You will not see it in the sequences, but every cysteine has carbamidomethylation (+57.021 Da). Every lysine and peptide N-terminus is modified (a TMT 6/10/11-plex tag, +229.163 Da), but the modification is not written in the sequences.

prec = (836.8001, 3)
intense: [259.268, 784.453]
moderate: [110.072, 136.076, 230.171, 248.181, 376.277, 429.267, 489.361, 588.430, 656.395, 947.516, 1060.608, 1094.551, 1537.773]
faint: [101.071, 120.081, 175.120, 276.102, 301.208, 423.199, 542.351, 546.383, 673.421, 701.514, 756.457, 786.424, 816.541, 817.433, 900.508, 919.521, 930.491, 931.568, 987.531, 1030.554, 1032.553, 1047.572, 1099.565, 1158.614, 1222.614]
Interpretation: AQLNQYM[+15.9949]QLIEN[+0.9840]DIVLK
ID confidence: confident, 99%
Molecular formula: C106[13C]8H188N24[15N]2O34S
Calculated monoisotopic mass: 2507.3711 Da
Precursor mass error: +2.9 ppm
Explained intensity: 62%
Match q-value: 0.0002
From protein: NADH dehydrogenase (ahpF, P42974)
Precursor neutral mass: 2507.378 Da
Order not fixed by the main ion series: none
Annotation: immonium Q = 101.071, immonium Y = 136.076, cleaved tag = 230.171, int(M[+15.9949]Q) = 276.102, b(1) = 301.208, y(1) = 376.277, b(2) = 429.267, y(2) = 489.361, b(3) = 542.351, y(3) = 588.430, b(4) = 656.395, y(4) = 701.514, a(5) = 756.457, b(5) = 784.453, y(5) = 816.541, a(6) = 919.521, b(6)-17 = 930.491, y(6) = 931.568, b(6) = 947.516, b(7)-64 = 1030.554, y(7) = 1060.608, b(7) = 1094.551, b(8)-64 = 1158.614, b(8) = 1222.614

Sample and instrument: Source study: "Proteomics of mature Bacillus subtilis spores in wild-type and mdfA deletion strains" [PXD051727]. Sample species: Bacillus subtilis PY79. Experimental condition: strain: PY79; material: mature spores; extract: high pH reversed-phase peptide fraction; fraction: 4. Enzyme: trypsin. The experiment used Orbitrap Fusion as its mass spectrometer.